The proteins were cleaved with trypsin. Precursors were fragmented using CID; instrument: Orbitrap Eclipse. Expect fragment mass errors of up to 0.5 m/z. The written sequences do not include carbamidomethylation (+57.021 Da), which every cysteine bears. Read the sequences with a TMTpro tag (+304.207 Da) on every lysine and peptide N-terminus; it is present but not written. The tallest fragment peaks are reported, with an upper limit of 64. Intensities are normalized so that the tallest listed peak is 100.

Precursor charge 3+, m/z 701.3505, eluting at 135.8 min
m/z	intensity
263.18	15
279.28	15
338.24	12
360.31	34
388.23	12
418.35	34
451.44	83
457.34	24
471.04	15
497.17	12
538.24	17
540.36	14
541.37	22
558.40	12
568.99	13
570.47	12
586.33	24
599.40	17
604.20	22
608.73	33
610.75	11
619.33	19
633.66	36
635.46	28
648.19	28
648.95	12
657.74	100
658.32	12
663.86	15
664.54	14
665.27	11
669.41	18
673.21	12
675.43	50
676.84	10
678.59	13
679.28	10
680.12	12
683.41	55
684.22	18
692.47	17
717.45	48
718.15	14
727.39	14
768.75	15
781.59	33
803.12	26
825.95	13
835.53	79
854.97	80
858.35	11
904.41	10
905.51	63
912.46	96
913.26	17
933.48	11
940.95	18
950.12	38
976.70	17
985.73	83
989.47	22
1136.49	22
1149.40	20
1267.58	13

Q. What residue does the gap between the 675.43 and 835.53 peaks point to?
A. A residue mass of 160.03, that of cysteine (C) with carbamidomethylation, matches the observed gap of 160.10.

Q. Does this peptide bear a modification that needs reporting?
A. The answer is no.

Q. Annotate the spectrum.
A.
m/z 279.28: y2+
m/z 541.37: y4+
m/z 669.41: y5+
m/z 1267.58: y10+
m/z 418.35: b1+
m/z 675.43: b4+
m/z 835.53: b5+
m/z 610.75: b8++
m/z 717.45: b10++
m/z 781.59: b11++
m/z 854.97: b12++
m/z 912.46: b13++
m/z 985.73: b14++
m/z 558.40: b3-H2O+

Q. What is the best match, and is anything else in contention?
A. LTGVCPQCNVQFDFL
Certainty: 0.99

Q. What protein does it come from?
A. ABC-type organic anion transporter ABCA8A (Abca8a, Q8K442), residues 557 to 571.